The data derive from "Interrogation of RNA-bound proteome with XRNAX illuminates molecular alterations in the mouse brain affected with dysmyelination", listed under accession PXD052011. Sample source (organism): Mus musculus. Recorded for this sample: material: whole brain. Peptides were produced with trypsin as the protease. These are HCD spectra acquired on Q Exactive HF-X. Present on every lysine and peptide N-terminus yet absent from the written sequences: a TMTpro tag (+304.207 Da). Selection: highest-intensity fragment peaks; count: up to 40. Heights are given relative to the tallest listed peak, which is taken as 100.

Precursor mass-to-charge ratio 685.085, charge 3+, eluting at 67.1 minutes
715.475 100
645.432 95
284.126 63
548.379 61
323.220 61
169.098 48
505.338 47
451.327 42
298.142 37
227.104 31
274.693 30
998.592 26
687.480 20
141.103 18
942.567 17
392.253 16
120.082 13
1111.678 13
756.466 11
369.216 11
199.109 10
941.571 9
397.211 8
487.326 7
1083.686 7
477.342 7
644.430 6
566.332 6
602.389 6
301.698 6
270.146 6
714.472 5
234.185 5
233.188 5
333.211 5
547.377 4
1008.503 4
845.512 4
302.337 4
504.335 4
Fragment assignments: y1 = 451.327 | y2 = 548.379 | y2++ = 274.693 | y3 = 645.432 | y3++ = 323.220 | y5 = 845.512 | y6 = 942.567 | b1 = 392.253 | b2 = 505.338 | b3 = 602.389 | b4 = 715.475 | b6 = 941.571 | b7 = 998.592 | b8 = 1111.678 | y4-H2O = 756.466 | b2-H2O = 487.326 | a2 = 477.342 | a4 = 687.480 | a8 = 1083.686 | internal PA-CO = 141.103 | internal PA = 169.098 | internal PE-CO = 199.109 | internal PE = 227.104 | internal PEG = 284.126 | internal PAE = 298.142 | internal LPEG = 397.211
Peptide: SLPLPEGLPAEPPK 99%
Modified residues: only the fixed ones | Calculated monoisotopic mass: 2052.2116 Da | Cleavages seen: 11 of 13 | Protein's organism: Mus musculus | Precursor neutral mass: 2052.233 Da | Residues the ladder does not order: P5-E6, A10-E11